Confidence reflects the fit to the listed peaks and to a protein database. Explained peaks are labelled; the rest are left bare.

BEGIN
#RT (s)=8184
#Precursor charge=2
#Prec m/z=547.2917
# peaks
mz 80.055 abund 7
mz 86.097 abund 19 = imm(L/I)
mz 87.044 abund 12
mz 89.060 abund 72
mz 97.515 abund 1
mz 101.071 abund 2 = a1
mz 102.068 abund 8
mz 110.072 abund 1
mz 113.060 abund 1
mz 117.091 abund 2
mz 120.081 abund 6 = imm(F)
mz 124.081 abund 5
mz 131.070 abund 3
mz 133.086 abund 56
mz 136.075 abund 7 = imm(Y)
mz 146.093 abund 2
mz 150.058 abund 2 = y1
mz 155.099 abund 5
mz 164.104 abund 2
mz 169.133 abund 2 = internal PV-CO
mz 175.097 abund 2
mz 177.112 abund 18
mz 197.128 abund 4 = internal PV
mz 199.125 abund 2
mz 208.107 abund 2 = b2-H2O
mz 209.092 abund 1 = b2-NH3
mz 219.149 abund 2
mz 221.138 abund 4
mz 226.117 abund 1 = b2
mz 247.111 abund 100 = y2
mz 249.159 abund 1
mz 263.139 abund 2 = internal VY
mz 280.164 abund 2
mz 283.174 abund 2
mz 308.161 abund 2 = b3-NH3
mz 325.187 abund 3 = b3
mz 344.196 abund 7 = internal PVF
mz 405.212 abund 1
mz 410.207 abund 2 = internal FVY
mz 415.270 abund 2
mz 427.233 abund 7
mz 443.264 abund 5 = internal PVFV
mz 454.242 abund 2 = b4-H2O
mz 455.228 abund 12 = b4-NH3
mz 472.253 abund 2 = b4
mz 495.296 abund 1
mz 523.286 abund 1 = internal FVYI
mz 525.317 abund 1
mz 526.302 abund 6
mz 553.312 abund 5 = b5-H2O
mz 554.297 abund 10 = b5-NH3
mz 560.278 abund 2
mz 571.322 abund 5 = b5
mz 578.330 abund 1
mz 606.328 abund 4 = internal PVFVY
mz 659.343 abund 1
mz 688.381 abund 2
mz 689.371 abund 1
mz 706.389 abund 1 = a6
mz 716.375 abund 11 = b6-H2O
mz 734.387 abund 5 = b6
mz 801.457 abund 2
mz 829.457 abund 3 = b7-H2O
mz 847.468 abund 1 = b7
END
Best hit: QPVFVYIPM
Assignment confidence: very high, 99%
Close rivals: -
Modifications: none; Calculated mass: 1092.5678 Da; Precursor mass error: +1.0 ppm; Share of listed intensity explained: 49%; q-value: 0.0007; Measured neutral mass: 1092.569 Da; Order not shown by the fragments: Q1-P2

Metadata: Taxon: Arabidopsis thaliana. Sample details: material: seedlings; time: 8 days growth, 6 h biotin labelling; medium: liquid medium; extract: streptavidin-purified biotinylated proteins, on-bead trypsin digest. The proteins were cleaved with trypsin. MS/MS acquired on Q Exactive Plus.